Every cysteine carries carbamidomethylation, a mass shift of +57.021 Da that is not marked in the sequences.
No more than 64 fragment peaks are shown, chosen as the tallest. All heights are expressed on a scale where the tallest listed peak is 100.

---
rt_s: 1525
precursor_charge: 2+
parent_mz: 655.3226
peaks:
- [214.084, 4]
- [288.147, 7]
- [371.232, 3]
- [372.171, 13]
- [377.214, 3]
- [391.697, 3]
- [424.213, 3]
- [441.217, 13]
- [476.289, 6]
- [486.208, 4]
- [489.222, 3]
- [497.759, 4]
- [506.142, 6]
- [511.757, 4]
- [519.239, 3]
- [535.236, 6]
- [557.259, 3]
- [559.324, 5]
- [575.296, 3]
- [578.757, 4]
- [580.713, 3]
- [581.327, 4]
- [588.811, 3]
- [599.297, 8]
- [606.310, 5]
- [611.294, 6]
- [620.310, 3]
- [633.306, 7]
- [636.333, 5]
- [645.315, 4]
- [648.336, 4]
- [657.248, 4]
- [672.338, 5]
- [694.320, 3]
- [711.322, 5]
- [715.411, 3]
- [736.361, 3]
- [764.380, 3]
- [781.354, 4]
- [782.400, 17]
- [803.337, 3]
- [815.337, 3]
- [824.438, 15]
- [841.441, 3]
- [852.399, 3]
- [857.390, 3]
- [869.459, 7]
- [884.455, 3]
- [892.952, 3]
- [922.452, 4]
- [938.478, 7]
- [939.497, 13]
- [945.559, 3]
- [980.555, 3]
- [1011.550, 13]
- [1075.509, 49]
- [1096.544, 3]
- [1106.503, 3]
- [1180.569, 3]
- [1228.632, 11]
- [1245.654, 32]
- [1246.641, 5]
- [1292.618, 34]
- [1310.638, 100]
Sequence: AYHNLGNVFM(ox)K (90%)
PTMs: oxidation on M10
Formula: C59H88N16O16S
Theoretical neutral mass: 1308.6285 Da
Precursor error: +1.6 ppm
Bonds covered: 4 of 10
Protein: Tetratricopeptide repeat-containing protein (SAMN05444388_10994, A0A1M5S280)
Location: 94-104
Species: Flavobacterium johnsoniae
Residues the ladder does not order: A1-H3, G6-V8, F9-K11
Peak assignments: 824.44: y7, 372.17: b3, 441.22: y3, 599.30: b5, 938.48: y8, 611.29: y10-NH3++, 476.29: y4-CH4SO, 486.21: b4, 694.32: y6-NH3, 852.40: b8-NH3

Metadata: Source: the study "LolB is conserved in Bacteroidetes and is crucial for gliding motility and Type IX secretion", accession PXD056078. The biological material was derived from Flavobacterium johnsoniae. The proteins had been digested by trypsin. Which instrument? timsTOF Pro.